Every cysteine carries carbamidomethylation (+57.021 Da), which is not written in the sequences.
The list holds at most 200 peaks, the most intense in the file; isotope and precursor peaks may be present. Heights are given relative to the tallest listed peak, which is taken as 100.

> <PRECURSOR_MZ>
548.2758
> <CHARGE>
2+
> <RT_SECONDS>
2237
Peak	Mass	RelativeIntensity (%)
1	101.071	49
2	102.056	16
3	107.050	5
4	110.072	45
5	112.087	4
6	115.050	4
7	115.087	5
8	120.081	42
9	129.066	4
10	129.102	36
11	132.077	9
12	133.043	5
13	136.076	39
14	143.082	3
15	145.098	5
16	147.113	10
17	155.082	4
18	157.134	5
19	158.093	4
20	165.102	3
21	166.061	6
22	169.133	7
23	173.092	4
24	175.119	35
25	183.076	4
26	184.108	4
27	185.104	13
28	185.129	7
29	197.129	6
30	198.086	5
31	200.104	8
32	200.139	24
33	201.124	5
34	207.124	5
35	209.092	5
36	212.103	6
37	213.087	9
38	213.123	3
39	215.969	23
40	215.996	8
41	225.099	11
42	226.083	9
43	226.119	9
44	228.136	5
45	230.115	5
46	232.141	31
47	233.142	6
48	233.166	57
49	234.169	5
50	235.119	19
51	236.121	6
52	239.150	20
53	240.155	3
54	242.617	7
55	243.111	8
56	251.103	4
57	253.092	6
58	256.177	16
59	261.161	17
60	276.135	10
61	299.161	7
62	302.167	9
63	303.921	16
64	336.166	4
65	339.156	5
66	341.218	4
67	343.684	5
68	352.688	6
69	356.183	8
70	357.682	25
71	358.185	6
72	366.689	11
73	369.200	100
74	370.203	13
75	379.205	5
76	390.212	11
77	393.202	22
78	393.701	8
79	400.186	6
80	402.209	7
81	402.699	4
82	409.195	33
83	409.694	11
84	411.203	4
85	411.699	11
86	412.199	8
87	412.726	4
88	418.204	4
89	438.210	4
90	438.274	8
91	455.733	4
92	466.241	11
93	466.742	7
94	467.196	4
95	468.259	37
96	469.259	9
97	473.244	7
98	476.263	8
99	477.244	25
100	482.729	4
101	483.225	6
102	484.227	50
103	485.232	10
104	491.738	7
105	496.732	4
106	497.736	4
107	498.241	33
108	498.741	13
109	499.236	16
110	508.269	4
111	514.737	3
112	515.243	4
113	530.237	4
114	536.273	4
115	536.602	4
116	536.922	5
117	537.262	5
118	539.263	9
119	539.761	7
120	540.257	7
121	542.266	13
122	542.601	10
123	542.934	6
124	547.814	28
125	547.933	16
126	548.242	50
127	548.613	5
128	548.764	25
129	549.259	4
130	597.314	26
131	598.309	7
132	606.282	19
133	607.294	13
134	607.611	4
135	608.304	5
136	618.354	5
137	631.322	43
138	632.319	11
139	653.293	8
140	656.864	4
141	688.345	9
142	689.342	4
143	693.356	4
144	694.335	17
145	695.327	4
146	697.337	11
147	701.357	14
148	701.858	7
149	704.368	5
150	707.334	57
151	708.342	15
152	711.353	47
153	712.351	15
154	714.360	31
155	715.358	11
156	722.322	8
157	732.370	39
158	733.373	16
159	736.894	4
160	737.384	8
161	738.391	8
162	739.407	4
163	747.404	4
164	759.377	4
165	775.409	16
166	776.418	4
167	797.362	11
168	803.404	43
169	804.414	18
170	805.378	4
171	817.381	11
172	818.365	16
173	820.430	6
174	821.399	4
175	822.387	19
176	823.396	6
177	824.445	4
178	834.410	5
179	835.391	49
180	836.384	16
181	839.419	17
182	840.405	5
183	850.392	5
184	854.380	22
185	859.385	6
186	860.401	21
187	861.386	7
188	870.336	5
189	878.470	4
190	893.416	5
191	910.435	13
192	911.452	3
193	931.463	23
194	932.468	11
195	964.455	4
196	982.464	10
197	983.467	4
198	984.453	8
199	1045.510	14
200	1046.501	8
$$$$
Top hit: LFQTESSQR
Conf.: firm
Modifications: none; Formula: C46H74N14O17; Theoretical neutral mass: 1094.5356 Da; Intensity explained: 22%; Cleavages seen: 7 of 8; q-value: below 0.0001; Protein match: Pre-B-cell leukemia transcription factor-interacting protein 1 (Pbxip1, Q3TVI8); Position in protein: 62-70; Organism: Mus musculus; Measured neutral mass: 1094.537 Da
Ions assigned: y1 175.119, y3 390.212, y4 477.244, y5 606.282, y6 707.334, y7 835.391, y7++ 418.204, y8 982.464, y8++ 491.738, b2 261.161, y1-NH3 158.093, y7-H2O 817.381, y7-NH3 818.365, y7-H2O++ 409.195, y8-H2O 964.455, y8-H2O++ 482.729, y8-NH3++ 483.225, b4-NH3 473.244, a2 233.166, parent-H2O++ 539.263, imm(Q) 101.071, imm(E) 102.056, imm(R-NH3) 112.087, imm(F) 120.081, a2 M+1 234.169, y7-H2O++ M+1 409.694, parent-H2O++ M+1 539.761, y6 M+1 708.342, y8 M+1 983.467
Probably co-isolated: VRPDYTAQNLDHGR, charge 3, m/z 547.94; its peaks: y2 232.141, b2 256.177, y3 369.200, b4 468.259, y4 484.227, y5 597.314, b5 631.322, y6 711.353, b6 732.370, b7 803.404, y7 839.419, b8 931.463, b9 1045.510

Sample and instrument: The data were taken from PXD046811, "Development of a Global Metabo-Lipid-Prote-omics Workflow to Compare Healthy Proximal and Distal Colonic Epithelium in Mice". Organism(s): Mus musculus. Conditions of this sample: genotype: wild type; health: healthy. Digestion was done with trypsin. The mass spectrometer used was Q Exactive HF-X, with HCD as the fragmentation method.